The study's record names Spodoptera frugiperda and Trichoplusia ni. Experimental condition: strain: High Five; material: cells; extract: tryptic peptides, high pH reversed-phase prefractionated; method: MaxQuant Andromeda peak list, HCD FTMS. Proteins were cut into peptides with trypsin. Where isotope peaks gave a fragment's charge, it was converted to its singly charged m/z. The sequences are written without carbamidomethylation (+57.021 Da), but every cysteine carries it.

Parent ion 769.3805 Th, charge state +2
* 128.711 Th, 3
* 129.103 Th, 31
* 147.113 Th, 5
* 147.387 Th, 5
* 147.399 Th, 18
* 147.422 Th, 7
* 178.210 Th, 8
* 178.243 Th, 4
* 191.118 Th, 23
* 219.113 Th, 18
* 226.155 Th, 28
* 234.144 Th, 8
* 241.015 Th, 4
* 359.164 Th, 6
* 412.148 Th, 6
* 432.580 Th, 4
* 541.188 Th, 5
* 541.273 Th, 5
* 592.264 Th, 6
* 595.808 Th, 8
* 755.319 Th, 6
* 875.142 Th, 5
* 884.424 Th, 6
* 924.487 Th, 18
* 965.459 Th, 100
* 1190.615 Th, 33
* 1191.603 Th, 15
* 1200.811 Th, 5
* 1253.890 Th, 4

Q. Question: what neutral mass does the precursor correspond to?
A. Subtract 1.00728 from the m/z and multiply the result by 2: 1536.746 Da.

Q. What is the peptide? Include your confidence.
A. AFEPKPIYNDESK
Chance of being right: 0.99
Not ruled out: -

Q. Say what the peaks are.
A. y_1-H2O (129.103); y_1 (147.113); a_2 (191.118); b_2 (219.113); int. PK (226.155); y_2 (234.144); y_5 (592.264); y_10++ (595.808); y_6 (755.319); y_8 (965.459); y_10 (1190.615)